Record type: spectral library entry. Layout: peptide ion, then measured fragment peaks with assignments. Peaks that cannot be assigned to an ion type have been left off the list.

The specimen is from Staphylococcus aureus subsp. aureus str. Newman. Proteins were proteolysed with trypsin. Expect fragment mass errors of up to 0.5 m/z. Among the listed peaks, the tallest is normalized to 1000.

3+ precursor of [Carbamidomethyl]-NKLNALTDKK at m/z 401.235
{257.28, 92} (y2-H2O)
{275.17, 496} (y2)
{283.14, 85} (b2-NH3)
{299.75, 214} (b5++)
{302.88, 105} (y5++)
{386.28, 492} (y7-H2O++)
{451.83, 522} (y8++)
{455.43, 217} (b8-H2O++)
{464.37, 530} (b8++)
{491.34, 1000} (y4)
{515.78, 178} (y9++)
{581.37, 224} (b5-NH3)
{598.41, 530} (b5)
{604.44, 133} (y5)
{675.43, 39} (y6)
{711.53, 84} (b6)
{927.59, 48} (b8)
Probability correct: 85%

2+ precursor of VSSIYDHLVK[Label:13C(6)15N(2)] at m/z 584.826
{254.20, 31} (y2)
{256.08, 58} (b3-H2O)
{369.26, 48} (b4-H2O)
{448.23, 60} (y7++)
{482.85, 301} (y8-H2O++)
{491.78, 473} (y8++)
{504.28, 114} (y4)
{535.35, 485} (y9++)
{575.71, 1000} (precursor-H2O++)
{619.43, 120} (y5)
{782.49, 517} (y6)
{895.56, 117} (y7)
{915.58, 79} (b8)
{965.64, 37} (y8-NH3)
{982.63, 245} (y8)
{1014.57, 133} (b9)
{1069.65, 68} (y9)
Probability correct: 99%

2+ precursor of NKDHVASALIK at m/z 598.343
{243.11, 21} (b2)
{260.12, 33} (y2)
{341.25, 19} (b3-NH3)
{356.31, 20} (y3-NH3)
{358.24, 20} (b3)
{467.28, 45} (a4)
{495.18, 52} (b4)
{513.34, 111} (y5-H2O)
{576.44, 104} (b5-H2O)
{589.73, 1000} (precursor-H2O++)
{665.36, 24} (b6)
{701.57, 60} (y7)
{702.53, 16} (y7 isotope)
{823.52, 23} (b8)
{838.59, 84} (y8)
{839.64, 36} (y8 isotope)
{953.53, 88} (y9)
{954.54, 66} (y9 isotope)
{1049.67, 51} (b10)
{1050.67, 33} (b10 isotope)
Probability correct: 99%